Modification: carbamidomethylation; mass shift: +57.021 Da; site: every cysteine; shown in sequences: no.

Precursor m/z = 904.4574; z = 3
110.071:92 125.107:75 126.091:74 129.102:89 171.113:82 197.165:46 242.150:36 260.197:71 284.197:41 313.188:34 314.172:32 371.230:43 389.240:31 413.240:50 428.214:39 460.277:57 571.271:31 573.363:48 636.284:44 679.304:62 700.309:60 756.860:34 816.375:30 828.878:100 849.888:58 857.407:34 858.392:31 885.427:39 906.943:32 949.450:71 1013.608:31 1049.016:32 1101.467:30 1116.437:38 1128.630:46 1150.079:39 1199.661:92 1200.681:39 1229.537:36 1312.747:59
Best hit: (ac)-KLEGDASDFHEQIADLQAQIAELK
Match confidence: confident
Other candidates: nothing close
Elemental formula: C118H187N31O42
Order taken from the database: G4-D8, F9-E11, L16-Q19, L23-K24
Ions assigned: imm H = 110.07 | y1-H2O = 129.10 | b1 = 171.11 | int. QI = 242.15 | y2 = 260.20 | b2 = 284.20 | int. QIA = 313.19 | int. IAE = 314.17 | y3-H2O = 371.23 | y3 = 389.24 | b3 = 413.24 | int. QIAD = 428.21 | y4 = 460.28 | y5 = 573.36 | b11^2 = 636.28 | b12^2 = 700.31 | b13^2 = 756.86 | b15^2 = 849.89 | b8 = 858.39 | y9 = 1013.61 | y10 = 1128.63 | y21^2 = 1150.08 | y11 = 1199.66 | y12 = 1312.75

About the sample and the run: The sample originates from Homo sapiens. Conditions of this sample: clinical group: histologically normal; time: adult; material: rectum; extract: SDS-PAGE gel protein fractionation; method: gel fractionation, LTQ Orbitrap Elite; fraction: 06. The peptides come from proteins digested with trypsin. Fragmentation | HCD.